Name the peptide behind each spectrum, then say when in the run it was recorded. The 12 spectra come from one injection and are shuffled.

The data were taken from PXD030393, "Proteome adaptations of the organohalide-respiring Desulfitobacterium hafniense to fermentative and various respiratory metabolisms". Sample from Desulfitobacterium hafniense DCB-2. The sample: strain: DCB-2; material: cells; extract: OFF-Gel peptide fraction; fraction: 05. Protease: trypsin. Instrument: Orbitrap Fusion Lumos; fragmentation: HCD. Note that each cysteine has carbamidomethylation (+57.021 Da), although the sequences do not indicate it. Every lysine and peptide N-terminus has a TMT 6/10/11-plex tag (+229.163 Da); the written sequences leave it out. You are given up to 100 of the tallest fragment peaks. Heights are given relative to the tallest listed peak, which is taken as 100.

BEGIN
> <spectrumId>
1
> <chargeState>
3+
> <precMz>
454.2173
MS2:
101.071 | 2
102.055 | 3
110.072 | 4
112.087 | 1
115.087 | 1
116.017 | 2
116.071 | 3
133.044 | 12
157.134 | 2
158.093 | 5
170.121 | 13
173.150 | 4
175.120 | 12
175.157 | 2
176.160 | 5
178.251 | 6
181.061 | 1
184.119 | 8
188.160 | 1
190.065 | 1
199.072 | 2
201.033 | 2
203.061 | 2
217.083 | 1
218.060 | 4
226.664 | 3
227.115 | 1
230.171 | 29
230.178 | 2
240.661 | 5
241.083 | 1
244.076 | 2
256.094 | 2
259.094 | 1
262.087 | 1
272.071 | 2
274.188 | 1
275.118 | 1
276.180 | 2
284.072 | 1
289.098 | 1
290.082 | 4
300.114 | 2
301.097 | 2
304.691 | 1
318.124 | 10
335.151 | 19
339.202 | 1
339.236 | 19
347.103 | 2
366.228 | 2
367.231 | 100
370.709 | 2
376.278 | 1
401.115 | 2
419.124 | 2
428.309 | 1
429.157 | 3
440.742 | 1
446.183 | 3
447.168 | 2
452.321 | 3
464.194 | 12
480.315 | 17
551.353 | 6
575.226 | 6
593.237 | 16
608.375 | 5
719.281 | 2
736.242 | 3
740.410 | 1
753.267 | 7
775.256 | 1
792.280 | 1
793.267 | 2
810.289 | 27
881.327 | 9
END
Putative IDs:
#1 HLAGCEECR (very high)
Marked peaks: 175.120 y1 | 335.151 y2 | 464.194 y3 | 593.237 y4 | 753.267 y5 | 810.289 y6 | 881.327 y7 | 367.231 b1 | 184.119 b1^2 | 480.315 b2 | 240.661 b2^2 | 551.353 b3 | 276.180 b3^2 | 608.375 b4 | 304.691 b4^2 | 158.093 y1-NH3 | 318.124 y2-NH3 | 446.183 y3-H2O | 447.168 y3-NH3 | 575.226 y4-H2O | 736.242 y5-NH3 | 792.280 y6-H2O | 793.267 y6-NH3 | 339.236 a1 | 452.321 a2 | 190.065 GC-CO internal | 218.060 GC internal | 241.083 EE-H2O internal | 259.094 EE internal | 262.087 CE-CO internal | 272.071 CE-H2O internal | 289.098 AGC internal | 290.082 CE internal | 347.103 GCE internal | 401.115 CEE-H2O internal | 419.124 CEE internal | 102.055 E immonium | 110.072 H immonium | 112.087 R-NH3 immonium | 133.044 C(cam) immonium | 230.171 tag ion
Elution time: 42.6 minutes

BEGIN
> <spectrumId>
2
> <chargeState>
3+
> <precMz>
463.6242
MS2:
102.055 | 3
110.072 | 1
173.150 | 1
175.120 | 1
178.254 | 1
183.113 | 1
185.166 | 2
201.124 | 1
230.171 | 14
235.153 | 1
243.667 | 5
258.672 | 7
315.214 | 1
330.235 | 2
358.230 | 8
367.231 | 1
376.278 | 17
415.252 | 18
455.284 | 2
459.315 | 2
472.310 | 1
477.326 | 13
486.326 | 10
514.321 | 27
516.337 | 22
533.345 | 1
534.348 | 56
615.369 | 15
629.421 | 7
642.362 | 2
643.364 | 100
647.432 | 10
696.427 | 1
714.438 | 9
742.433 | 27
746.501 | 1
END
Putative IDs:
#1 QGVEVIGTK (very high)
Marked peaks: 376.278 y1 | 477.326 y2 | 534.348 y3 | 647.432 y4 | 746.501 y5 | 358.230 b1 | 415.252 b2 | 514.321 b3 | 643.364 b4 | 742.433 b5 | 459.315 y2-H2O | 516.337 y3-H2O | 258.672 y3-H2O^2 | 629.421 y4-H2O | 315.214 y4-H2O^2 | 330.235 a1 | 486.326 a3 | 615.369 a4 | 714.438 a5 | 102.055 E immonium | 230.171 tag ion
Elution time: 73.9 minutes

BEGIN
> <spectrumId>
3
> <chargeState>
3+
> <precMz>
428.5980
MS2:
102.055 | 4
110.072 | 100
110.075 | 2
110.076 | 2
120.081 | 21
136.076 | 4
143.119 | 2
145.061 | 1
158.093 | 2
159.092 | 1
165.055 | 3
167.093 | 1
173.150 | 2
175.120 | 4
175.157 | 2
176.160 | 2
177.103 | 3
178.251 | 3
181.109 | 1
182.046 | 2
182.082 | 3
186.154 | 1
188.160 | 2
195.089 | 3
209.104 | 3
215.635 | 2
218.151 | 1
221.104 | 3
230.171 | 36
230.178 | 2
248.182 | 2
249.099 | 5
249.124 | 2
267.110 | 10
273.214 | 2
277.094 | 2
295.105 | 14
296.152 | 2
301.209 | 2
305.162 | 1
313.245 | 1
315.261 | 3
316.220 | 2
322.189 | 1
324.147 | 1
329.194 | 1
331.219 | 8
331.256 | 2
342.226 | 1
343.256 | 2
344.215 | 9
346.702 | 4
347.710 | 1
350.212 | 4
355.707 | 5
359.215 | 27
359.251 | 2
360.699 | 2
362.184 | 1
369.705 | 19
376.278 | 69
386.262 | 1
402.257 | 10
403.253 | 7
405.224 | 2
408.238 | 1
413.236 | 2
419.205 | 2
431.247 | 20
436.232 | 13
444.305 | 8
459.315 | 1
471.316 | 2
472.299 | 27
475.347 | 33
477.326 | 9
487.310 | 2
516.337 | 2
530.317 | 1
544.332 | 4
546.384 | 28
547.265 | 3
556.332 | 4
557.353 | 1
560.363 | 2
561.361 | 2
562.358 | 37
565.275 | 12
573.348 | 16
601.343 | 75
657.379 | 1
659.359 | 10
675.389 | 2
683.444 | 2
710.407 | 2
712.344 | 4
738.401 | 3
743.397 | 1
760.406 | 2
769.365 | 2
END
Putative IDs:
#1 EIEHAVK (very high)
Marked peaks: 376.278 y1 | 475.347 y2 | 546.384 y3 | 683.444 y4 | 342.226 y4^2 | 359.215 b1 | 472.299 b2 | 601.343 b3 | 738.401 b4 | 369.705 b4^2 | 405.224 b5^2 | 359.251 y1-NH3 | 360.699 b4-H2O^2 | 331.219 a1 | 444.305 a2 | 573.348 a3 | 710.407 a4 | 181.109 HA-CO internal | 209.104 HA internal | 249.099 EH-H2O internal | 267.110 EH internal | 102.055 E immonium | 110.072 H immonium | 230.171 tag ion
Elution time: 57.5 minutes

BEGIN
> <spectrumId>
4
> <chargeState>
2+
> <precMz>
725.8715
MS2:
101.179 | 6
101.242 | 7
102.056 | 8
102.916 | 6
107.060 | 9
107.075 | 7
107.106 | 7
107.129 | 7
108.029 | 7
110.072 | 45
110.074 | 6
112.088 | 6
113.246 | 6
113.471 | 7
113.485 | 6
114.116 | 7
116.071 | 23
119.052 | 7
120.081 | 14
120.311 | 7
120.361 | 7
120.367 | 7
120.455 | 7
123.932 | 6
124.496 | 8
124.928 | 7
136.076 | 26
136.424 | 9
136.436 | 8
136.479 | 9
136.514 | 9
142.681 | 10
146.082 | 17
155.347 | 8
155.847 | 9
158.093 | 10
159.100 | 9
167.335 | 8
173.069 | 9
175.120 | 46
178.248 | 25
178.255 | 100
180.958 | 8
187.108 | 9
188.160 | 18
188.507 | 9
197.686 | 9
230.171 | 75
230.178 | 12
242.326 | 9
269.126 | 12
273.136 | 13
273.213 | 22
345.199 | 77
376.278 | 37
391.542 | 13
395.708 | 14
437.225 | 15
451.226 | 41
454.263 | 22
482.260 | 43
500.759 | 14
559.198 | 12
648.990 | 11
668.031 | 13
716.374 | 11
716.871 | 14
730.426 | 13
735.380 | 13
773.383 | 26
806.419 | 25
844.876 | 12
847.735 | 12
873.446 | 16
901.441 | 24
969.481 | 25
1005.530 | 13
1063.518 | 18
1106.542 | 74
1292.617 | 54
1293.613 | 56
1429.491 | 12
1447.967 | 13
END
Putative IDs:
#1 DHYAGQVFER (very high)
Marked peaks: 175.120 y1 | 735.380 y6 | 806.419 y7 | 969.481 y8 | 1106.542 y9 | 345.199 b1 | 482.260 b2 | 773.383 b5 | 901.441 b6 | 500.759 b7^2 | 158.093 y1-NH3 | 454.263 a2 | 873.446 a6 | 716.871 p-H2O^2 | 102.056 E immonium | 110.072 H immonium | 112.088 R-NH3 immonium | 120.081 F immonium | 136.076 Y immonium | 230.171 tag ion
Elution time: 60.2 minutes

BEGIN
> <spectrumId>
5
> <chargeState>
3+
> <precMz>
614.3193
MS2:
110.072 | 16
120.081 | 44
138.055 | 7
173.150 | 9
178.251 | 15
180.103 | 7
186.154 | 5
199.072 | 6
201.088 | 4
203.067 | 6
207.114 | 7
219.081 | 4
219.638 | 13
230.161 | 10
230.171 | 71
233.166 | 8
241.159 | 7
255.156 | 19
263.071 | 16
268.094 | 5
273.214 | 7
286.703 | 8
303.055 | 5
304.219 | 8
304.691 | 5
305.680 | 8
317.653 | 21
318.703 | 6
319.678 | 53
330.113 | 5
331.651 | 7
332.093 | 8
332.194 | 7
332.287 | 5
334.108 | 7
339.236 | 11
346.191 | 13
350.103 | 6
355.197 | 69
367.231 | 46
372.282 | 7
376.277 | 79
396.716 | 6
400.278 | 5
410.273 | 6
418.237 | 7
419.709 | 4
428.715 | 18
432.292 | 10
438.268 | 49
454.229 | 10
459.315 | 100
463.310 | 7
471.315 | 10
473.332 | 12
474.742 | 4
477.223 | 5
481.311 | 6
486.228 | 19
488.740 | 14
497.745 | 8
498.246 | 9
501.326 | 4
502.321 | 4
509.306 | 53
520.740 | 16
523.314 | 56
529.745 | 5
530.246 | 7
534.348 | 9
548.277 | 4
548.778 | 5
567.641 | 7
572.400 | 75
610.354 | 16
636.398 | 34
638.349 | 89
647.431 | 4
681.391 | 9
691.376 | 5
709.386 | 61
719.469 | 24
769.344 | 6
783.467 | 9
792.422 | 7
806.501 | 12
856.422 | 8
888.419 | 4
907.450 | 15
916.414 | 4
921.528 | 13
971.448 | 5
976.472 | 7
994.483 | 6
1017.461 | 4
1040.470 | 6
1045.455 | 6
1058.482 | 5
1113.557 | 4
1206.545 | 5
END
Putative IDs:
#1 HAAEAM(+15.99)DSFLM(+15.99)K (very high)
Marked peaks: 376.277 y1 | 523.314 y2 | 636.398 y3 | 318.703 y3^2 | 783.467 y4 | 367.231 b1 | 438.268 b2 | 219.638 b2^2 | 509.306 b3 | 255.156 b3^2 | 638.349 b4 | 319.678 b4^2 | 709.386 b5 | 355.197 b5^2 | 856.422 b6 | 428.715 b6^2 | 971.448 b7 | 486.228 b7^2 | 1058.482 b8 | 529.745 b8^2 | 459.315 y2-CH4SO | 572.400 y3-CH4SO | 286.703 y3-CH4SO^2 | 719.469 y4-CH4SO | 806.501 y5-CH4SO | 921.528 y6-CH4SO | 691.376 b5-H2O | 346.191 b5-H2O^2 | 792.422 b6-CH4SO | 419.709 b6-H2O^2 | 907.450 b7-CH4SO | 477.223 b7-H2O^2 | 994.483 b8-CH4SO | 1040.470 b8-H2O | 520.740 b8-H2O^2 | 339.236 a1 | 410.273 a2 | 481.311 a3 | 610.354 a4 | 681.391 a5 | 201.088 AE internal | 203.067 DS internal | 219.081 AM(+15.99) internal | 263.071 M(+15.99)D internal | 332.093 M(+15.99)DS-H2O internal | 334.108 AM(+15.99)D internal | 350.103 M(+15.99)DS internal | 110.072 H immonium | 120.081 F immonium | 230.171 tag ion | 530.246 b8^2 13C
Elution time: 69.8 minutes

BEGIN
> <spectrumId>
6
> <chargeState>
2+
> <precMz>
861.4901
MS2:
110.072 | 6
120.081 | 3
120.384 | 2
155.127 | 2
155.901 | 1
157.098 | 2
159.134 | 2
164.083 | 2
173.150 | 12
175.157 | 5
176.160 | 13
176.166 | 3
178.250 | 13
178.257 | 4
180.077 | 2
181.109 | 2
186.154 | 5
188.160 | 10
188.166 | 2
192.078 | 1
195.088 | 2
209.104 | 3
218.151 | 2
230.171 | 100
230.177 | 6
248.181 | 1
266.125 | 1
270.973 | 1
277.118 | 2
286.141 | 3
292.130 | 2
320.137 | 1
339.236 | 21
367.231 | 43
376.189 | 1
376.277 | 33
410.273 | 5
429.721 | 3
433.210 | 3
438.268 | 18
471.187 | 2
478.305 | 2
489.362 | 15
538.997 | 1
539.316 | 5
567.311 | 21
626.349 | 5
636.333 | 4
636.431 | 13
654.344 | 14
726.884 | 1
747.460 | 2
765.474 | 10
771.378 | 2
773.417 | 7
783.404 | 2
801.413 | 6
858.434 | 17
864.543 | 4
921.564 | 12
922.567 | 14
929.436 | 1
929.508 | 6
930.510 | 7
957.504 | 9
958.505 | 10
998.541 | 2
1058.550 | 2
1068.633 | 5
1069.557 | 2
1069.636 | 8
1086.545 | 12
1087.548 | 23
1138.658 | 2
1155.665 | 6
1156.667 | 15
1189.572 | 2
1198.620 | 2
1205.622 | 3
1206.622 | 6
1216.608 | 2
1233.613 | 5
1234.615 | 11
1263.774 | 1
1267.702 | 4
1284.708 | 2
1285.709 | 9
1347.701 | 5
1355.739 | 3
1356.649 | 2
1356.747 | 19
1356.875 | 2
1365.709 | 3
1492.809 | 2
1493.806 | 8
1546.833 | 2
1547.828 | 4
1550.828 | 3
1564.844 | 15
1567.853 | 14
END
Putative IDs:
#1 HAESFGVEFLK (very high)
Marked peaks: 376.277 y1 | 489.362 y2 | 636.431 y3 | 765.474 y4 | 864.543 y5 | 921.564 y6 | 1068.633 y7 | 1155.665 y8 | 1284.708 y9 | 1355.739 y10 | 367.231 b1 | 438.268 b2 | 567.311 b3 | 654.344 b4 | 801.413 b5 | 858.434 b6 | 429.721 b6^2 | 957.504 b7 | 1086.545 b8 | 1233.613 b9 | 747.460 y4-H2O | 636.333 b4-H2O | 783.404 b5-H2O | 339.236 a1 | 410.273 a2 | 539.316 a3 | 626.349 a4 | 773.417 a5 | 929.508 a7 | 1058.550 a8 | 1205.622 a9 | 157.098 GV internal | 277.118 EF internal | 286.141 GVE internal | 292.130 SFG internal | 376.189 VEF internal | 433.210 FGVE internal | 110.072 H immonium | 120.081 F immonium | 230.171 tag ion | 922.567 y6 13C | 930.510 a7 13C | 958.505 b7 13C
Elution time: 89.8 minutes

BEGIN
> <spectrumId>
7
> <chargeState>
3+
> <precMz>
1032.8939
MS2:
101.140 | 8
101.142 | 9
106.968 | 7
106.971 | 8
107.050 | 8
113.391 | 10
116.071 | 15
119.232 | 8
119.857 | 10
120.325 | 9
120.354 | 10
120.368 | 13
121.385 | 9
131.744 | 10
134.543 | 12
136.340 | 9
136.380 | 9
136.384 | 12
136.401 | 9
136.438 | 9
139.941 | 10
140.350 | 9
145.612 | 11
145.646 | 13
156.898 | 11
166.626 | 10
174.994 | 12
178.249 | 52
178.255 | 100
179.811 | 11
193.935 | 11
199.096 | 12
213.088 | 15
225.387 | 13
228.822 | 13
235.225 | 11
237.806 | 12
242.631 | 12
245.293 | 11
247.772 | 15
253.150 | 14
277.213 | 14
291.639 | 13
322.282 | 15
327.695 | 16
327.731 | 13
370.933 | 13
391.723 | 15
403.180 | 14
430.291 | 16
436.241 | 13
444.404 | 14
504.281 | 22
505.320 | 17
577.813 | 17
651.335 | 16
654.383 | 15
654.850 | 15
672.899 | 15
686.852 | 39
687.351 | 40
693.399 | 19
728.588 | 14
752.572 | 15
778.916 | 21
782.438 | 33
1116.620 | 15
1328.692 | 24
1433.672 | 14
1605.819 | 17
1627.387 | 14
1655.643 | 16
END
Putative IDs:
#1 TVHSQPQFM(+15.99)ALAIVPDFYLSTEK (very high)
Marked peaks: 505.320 y2 | 693.399 y4 | 1116.620 y7 | 1328.692 y9 | 430.291 b2 | 654.383 b4 | 327.695 b4^2 | 782.438 b5 | 391.723 b5^2 | 504.281 b7^2 | 577.813 b8^2 | 651.335 b9^2 | 686.852 b10^2 | 778.916 b12^2 | 687.351 b10^2 13C
Elution time: 114.8 minutes

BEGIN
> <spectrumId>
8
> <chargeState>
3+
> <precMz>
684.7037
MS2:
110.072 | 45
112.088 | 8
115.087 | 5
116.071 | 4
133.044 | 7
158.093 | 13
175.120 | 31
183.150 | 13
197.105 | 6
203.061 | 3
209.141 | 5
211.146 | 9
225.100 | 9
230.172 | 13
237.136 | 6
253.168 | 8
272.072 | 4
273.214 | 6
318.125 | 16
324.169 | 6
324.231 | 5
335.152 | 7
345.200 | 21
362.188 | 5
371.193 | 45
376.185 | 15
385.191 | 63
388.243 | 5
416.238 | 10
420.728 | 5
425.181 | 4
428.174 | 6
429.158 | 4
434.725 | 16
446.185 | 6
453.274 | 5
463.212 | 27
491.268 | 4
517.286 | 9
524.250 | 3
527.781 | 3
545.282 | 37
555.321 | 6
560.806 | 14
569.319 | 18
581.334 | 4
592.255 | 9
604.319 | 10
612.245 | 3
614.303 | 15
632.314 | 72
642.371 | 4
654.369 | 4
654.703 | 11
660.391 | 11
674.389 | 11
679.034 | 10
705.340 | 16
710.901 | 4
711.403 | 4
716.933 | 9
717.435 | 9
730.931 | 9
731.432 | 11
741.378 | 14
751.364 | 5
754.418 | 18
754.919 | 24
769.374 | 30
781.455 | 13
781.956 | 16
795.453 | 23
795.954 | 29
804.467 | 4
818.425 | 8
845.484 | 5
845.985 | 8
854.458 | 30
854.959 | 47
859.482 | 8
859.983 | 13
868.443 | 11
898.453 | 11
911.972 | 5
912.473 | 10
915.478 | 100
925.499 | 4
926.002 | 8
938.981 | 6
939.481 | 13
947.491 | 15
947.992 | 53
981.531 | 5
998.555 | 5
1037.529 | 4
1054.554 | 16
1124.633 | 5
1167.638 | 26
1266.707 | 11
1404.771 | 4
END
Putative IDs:
#1 DAESHVLRPILEQCR (very high)
Marked peaks: 175.120 y1 | 335.152 y2 | 463.212 y3 | 592.255 y4 | 705.340 y5 | 818.425 y6 | 915.478 y7 | 642.371 y10^2 | 710.901 y11^2 | 754.418 y12^2 | 854.458 y14^2 | 345.200 b1 | 416.238 b2 | 545.282 b3 | 632.314 b4 | 769.374 b5 | 385.191 b5^2 | 868.443 b6 | 434.725 b6^2 | 981.531 b7 | 491.268 b7^2 | 569.319 b8^2 | 674.389 b10^2 | 730.931 b11^2 | 795.453 b12^2 | 859.482 b13^2 | 158.093 y1-NH3 | 318.125 y2-NH3 | 446.185 y3-NH3 | 898.453 y7-NH3 | 1054.554 y8-NH3 | 527.781 y8-NH3^2 | 1167.638 y9-NH3 | 1266.707 y10-NH3 | 614.303 b4-H2O | 751.364 b5-H2O | 376.185 b5-H2O^2 | 560.806 b8-NH3^2 | 388.243 a2 | 517.286 a3 | 604.319 a4 | 741.378 a5 | 679.034 p-NH3^3 | 183.150 PI-CO internal | 197.105 SH-CO internal | 209.141 HV-CO internal | 211.146 PI internal | 225.100 SH internal | 237.136 HV internal | 324.169 SHV internal | 324.231 PIL internal | 371.193 LEQ internal | 425.181 AESH internal | 453.274 PILE internal | 581.334 PILEQ internal | 110.072 H immonium | 112.088 R-NH3 immonium | 133.044 C(cam) immonium | 230.172 tag ion | 711.403 y11^2 13C | 731.432 b11^2 13C | 754.919 y12^2 13C | 795.954 b12^2 13C | 854.959 y14^2 13C | 859.983 b13^2 13C
Elution time: 71.8 minutes

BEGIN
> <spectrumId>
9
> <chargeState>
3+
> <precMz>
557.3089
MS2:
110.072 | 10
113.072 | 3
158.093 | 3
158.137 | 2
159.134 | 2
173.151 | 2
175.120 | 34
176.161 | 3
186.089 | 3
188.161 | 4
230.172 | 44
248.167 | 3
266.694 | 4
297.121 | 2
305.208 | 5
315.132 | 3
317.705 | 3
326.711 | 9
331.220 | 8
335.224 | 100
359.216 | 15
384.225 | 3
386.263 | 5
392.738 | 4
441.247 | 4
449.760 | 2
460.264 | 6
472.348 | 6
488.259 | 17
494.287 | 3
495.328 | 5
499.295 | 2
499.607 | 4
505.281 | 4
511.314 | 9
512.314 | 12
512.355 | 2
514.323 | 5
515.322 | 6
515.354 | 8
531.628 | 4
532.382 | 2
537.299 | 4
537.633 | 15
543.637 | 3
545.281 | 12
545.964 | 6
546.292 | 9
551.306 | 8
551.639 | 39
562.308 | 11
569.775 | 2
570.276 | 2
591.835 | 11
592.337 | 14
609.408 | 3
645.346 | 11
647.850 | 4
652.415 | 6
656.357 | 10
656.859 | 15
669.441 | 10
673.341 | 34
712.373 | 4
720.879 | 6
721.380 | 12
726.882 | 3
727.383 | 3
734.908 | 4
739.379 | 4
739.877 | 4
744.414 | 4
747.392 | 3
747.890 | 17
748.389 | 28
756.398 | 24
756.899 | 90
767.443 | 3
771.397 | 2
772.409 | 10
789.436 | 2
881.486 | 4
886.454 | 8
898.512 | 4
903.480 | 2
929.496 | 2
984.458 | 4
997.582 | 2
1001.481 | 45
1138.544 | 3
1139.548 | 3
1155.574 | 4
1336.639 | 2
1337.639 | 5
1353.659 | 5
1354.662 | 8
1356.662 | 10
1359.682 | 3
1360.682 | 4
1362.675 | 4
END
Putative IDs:
#1 EEGQVNDHKR (very high)
Marked peaks: 175.120 y1 | 532.382 y2 | 266.694 y2^2 | 669.441 y3 | 335.224 y3^2 | 392.738 y4^2 | 898.512 y5 | 449.760 y5^2 | 997.582 y6 | 499.295 y6^2 | 591.835 y8^2 | 656.357 y9^2 | 359.216 b1 | 488.259 b2 | 545.281 b3 | 673.341 b4 | 772.409 b5 | 886.454 b6 | 1001.481 b7 | 1138.544 b8 | 569.775 b8^2 | 158.093 y1-NH3 | 515.354 y2-NH3 | 652.415 y3-NH3 | 326.711 y3-NH3^2 | 767.443 y4-NH3 | 384.225 y4-NH3^2 | 881.486 y5-NH3 | 441.247 y5-NH3^2 | 647.850 y9-NH3^2 | 984.458 b7-NH3 | 331.220 a1 | 460.264 a2 | 645.346 a4 | 744.414 a5 | 551.306 p-H2O^3 | 551.639 p-NH3^3 | 186.089 GQ internal | 297.121 EGQ-H2O internal | 315.132 EGQ internal | 495.328 HK internal | 110.072 H immonium | 230.172 tag ion | 570.276 b8^2 13C | 592.337 y8^2 13C | 656.859 y9^2 13C | 1139.548 b8 13C
Elution time: 40.5 minutes

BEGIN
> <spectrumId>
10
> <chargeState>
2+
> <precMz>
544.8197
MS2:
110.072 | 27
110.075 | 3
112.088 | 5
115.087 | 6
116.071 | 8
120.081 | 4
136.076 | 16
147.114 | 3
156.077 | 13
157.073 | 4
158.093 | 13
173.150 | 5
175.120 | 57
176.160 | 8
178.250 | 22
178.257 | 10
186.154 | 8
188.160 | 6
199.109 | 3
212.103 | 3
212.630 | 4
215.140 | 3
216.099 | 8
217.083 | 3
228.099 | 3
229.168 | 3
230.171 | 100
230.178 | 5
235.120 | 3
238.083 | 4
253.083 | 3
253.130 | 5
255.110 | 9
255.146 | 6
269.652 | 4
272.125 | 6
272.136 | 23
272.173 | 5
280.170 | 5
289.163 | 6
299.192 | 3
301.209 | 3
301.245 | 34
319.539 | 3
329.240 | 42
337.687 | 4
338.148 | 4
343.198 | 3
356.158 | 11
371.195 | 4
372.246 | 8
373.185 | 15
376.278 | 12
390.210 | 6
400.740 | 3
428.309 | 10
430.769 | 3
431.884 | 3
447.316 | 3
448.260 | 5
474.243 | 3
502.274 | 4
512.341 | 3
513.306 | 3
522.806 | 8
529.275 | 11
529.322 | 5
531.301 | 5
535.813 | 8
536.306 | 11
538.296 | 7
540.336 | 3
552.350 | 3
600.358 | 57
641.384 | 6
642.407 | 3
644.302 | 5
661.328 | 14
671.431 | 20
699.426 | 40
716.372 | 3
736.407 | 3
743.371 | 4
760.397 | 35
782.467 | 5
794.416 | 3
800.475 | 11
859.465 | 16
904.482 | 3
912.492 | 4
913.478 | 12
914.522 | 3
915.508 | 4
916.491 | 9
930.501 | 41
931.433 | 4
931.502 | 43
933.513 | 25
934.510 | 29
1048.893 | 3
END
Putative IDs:
#1 VVDGVTNR (very high)
Marked peaks: 175.120 y1 | 289.163 y2 | 390.210 y3 | 661.328 y6 | 760.397 y7 | 329.240 b1 | 428.309 b2 | 600.358 b4 | 699.426 b5 | 800.475 b6 | 914.522 b7 | 158.093 y1-NH3 | 272.136 y2-NH3 | 373.185 y3-NH3 | 529.275 y5-NH3 | 644.302 y6-NH3 | 743.371 y7-NH3 | 782.467 b6-H2O | 301.245 a1 | 671.431 a5 | 535.813 p-H2O^2 | 536.306 p-NH3^2 | 272.125 VDG internal | 371.195 VDGV internal | 112.088 R-NH3 immonium | 230.171 tag ion
Elution time: 58.9 minutes

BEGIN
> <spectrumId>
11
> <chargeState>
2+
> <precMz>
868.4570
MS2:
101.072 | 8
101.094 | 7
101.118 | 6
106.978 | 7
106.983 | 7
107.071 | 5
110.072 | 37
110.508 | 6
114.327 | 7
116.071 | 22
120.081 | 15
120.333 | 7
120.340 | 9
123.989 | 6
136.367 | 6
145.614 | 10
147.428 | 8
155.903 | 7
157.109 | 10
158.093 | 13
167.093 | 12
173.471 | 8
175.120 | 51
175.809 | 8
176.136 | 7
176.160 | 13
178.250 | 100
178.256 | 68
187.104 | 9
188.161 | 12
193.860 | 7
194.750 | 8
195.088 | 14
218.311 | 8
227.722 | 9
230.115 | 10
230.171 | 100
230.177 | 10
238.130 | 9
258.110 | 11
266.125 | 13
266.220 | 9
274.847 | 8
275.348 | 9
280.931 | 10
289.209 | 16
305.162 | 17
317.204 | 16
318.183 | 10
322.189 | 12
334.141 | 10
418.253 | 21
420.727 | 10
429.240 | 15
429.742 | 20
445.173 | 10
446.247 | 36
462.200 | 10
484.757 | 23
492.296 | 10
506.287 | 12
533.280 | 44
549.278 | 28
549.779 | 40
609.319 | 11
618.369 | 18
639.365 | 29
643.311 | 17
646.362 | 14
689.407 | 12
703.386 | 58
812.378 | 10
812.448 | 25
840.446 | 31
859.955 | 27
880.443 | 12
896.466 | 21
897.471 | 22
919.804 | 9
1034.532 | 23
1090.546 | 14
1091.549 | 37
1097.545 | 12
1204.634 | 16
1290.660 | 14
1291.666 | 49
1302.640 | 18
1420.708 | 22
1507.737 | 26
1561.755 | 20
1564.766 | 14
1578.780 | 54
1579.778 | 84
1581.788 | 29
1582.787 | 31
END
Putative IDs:
#1 SESLGHQEFGIFR (very high)
Marked peaks: 175.120 y1 | 322.189 y2 | 492.296 y4 | 639.365 y5 | 896.466 y7 | 1090.546 y9 | 1290.660 y11 | 317.204 b1 | 446.247 b2 | 533.280 b3 | 646.362 b4 | 703.386 b5 | 840.446 b6 | 420.727 b6^2 | 484.757 b7^2 | 1097.545 b8 | 549.278 b8^2 | 157.109 y1-H2O | 158.093 y1-NH3 | 305.162 y2-NH3 | 289.209 a1 | 418.253 a2 | 618.369 a4 | 812.448 a6 | 318.183 FGI internal | 334.141 EFG internal | 462.200 QEFG internal | 101.072 Q immonium | 110.072 H immonium | 120.081 F immonium | 230.171 tag ion | 897.471 y7 13C
Elution time: 82.1 minutes

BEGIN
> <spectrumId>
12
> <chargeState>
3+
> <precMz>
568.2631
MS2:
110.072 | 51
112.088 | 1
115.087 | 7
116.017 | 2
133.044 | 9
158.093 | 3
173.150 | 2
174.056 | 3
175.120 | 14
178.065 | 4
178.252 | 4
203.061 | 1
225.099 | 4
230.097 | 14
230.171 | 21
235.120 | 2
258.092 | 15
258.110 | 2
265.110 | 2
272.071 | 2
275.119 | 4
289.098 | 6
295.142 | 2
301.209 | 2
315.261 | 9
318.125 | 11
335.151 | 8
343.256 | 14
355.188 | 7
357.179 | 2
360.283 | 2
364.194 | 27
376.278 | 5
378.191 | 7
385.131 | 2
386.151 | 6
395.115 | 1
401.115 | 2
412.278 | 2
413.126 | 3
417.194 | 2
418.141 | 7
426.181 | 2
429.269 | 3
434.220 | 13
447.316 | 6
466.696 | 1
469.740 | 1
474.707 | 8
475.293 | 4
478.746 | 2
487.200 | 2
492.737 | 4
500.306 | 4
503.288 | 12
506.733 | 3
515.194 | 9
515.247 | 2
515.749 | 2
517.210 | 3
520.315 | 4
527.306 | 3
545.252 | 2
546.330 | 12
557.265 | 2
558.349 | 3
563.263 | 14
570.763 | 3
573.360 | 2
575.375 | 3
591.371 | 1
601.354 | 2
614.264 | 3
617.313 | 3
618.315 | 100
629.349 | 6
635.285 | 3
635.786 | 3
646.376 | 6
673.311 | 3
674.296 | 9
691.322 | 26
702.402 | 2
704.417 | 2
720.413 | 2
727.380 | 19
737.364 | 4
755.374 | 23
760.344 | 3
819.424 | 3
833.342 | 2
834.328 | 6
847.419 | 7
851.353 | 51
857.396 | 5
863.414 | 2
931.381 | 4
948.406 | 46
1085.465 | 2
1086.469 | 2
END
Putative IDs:
#1 ICDHPCQEVCR (very high)
Marked peaks: 175.120 y1 | 335.151 y2 | 434.220 y3 | 563.263 y4 | 691.322 y5 | 851.353 y6 | 426.181 y6^2 | 948.406 y7 | 474.707 y7^2 | 1085.465 y8 | 343.256 b1 | 503.288 b2 | 618.315 b3 | 755.374 b4 | 378.191 b4^2 | 506.733 b6^2 | 570.763 b7^2 | 635.285 b8^2 | 158.093 y1-NH3 | 318.125 y2-NH3 | 417.194 y3-NH3 | 545.252 y4-H2O | 673.311 y5-H2O | 674.296 y5-NH3 | 833.342 y6-H2O | 834.328 y6-NH3 | 931.381 y7-NH3 | 737.364 b4-H2O | 315.261 a1 | 475.293 a2 | 727.380 a4 | 230.097 PC-CO internal | 235.120 HP internal | 258.092 PC internal | 258.110 QE internal | 289.098 CQ internal | 357.179 QEV internal | 386.151 PCQ internal | 413.126 CDH internal | 418.141 CQE internal | 515.194 PCQE internal | 517.210 CQEV internal | 614.264 PCQEV internal | 110.072 H immonium | 112.088 R-NH3 immonium | 133.044 C(cam) immonium | 230.171 tag ion | 635.786 b8^2 13C | 1086.469 y8 13C
Elution time: 54.6 minutes